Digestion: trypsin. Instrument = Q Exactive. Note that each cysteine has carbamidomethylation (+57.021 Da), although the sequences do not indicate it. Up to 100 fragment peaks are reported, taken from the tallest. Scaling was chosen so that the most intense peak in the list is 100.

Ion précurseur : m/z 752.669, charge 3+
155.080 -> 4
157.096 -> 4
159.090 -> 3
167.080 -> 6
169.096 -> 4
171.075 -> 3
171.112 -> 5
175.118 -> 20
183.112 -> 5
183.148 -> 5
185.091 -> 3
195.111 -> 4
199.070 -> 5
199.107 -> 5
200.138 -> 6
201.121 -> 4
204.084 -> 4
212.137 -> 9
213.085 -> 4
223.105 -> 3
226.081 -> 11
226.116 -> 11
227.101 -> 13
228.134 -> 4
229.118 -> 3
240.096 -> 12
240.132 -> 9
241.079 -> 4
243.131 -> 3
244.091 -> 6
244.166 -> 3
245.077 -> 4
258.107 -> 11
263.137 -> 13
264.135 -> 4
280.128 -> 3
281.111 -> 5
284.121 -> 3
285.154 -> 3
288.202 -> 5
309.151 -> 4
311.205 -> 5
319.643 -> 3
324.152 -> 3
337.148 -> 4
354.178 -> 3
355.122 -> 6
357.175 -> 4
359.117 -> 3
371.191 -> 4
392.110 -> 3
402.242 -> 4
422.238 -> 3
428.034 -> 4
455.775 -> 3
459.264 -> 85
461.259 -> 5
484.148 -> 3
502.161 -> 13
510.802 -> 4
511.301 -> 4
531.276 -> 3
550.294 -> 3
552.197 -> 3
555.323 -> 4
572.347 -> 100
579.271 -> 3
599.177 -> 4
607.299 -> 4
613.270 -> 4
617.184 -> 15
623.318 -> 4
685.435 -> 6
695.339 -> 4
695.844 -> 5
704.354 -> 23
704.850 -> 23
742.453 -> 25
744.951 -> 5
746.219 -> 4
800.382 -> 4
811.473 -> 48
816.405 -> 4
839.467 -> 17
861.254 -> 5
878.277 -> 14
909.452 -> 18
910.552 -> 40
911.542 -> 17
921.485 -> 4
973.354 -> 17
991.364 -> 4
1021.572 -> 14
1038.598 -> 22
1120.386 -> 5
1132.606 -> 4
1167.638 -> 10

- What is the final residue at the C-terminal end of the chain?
  Residue: arginine (R).

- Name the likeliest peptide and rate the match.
  ENEM(ox)DENLEQVS(ph)GIIGNLR
Chance of being right: 99%

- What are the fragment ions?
  171.112 = internal-GI, 175.118 = y_1+, 200.138 = internal-NL-CO, 226.081 = b_2-H2O+, 228.134 = internal-NL, 240.096 = internal-EQ-H2O, 243.131 = internal-LE, 244.091 = b_2+, 245.077 = internal-DE, 258.107 = internal-EQ, 285.154 = internal-IGN, 288.202 = y_2+, 355.122 = b_3-H2O+, 357.175 = internal-ENL, 359.117 = internal-DEN, 371.191 = internal-LEQ, 392.110 = internal-EM(ox)D, 402.242 = y_3+, 455.775 = y_9-H3PO4++, 459.264 = y_4+, 502.161 = b_4-H2O+, 555.323 = y_5-NH3+, 572.347 = y_5+, 617.184 = b_5-H2O+, 685.435 = y_6+, 742.453 = y_7+, 746.219 = b_6-H2O+, 811.473 = y_8-H3PO4+, 861.254 = b_7-NH3+, 878.277 = b_7+, 909.452 = y_8+, 910.552 = y_9-H3PO4+, 973.354 = b_8-H2O+, 991.364 = b_8+, 1038.598 = y_10-H3PO4+, 1167.638 = y_11-H3PO4+

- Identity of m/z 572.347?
  At m/z 572.347 the ion is y_5+, which denotes the last 5 residues (IGNLR), charge 1+.

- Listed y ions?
  y1, y2, y3, y4, y5, y6, y7 and y8.

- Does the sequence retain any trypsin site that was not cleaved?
  No missed sites.

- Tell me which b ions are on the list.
  b2, b7 and b8.